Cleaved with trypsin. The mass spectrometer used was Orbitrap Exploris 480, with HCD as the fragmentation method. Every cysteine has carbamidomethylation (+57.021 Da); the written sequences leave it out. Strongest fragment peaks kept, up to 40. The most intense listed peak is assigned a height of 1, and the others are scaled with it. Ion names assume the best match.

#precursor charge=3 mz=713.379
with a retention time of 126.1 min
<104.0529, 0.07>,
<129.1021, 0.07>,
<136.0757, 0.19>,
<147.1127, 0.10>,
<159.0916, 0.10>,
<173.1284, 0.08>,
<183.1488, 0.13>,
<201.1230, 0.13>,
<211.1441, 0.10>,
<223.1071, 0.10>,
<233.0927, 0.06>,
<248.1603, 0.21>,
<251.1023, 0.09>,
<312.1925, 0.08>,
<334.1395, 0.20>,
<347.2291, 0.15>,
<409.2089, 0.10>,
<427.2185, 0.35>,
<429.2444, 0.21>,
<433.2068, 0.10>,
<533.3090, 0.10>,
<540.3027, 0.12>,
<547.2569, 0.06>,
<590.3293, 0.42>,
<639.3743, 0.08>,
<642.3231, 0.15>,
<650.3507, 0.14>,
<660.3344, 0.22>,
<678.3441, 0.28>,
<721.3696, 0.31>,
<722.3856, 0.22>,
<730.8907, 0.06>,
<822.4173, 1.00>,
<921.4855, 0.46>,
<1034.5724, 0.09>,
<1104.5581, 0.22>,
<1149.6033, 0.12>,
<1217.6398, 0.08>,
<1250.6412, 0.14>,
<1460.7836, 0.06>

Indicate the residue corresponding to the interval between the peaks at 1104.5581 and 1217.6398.
A difference of 113.0817 is observed; it matches leucine or isoleucine (L/I), residue mass 113.0841.

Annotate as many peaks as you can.
mz,ion
822.4173,y7
921.4855,y8
590.3293,y5
427.2185,internal PLTD
721.3696,y6
678.3441,b7
660.3344,b7-H2O
1104.5581,b11
722.3856,y13-NH3(2+)
248.1603,y2
334.1395,b3-H2O
136.0757,Imm-Y
347.2291,y3
650.3507,a7
1250.6412,y11
201.1230,internal TV
183.1488,internal IP-CO
540.3027,internal PLTDL
1149.6033,y10
211.1441,internal IP
147.1127,y1
159.0916,Imm-W
433.2068,b4-H2O
533.3090,y4
223.1071,a2
1034.5724,y9
251.1023,b2
173.1284,internal TV-CO
312.1925,internal PLT
639.3743,internal PLTDLV
1217.6398,b12
104.0529,Imm-M
129.1021,y1-H2O
730.8907,y13(2+)
233.0927,b2-H2O
1460.7836,y13

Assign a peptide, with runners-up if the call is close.
YSTVGGIPLTDLVTMGWVTK 99%

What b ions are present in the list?
b2, b7, b11 and b12.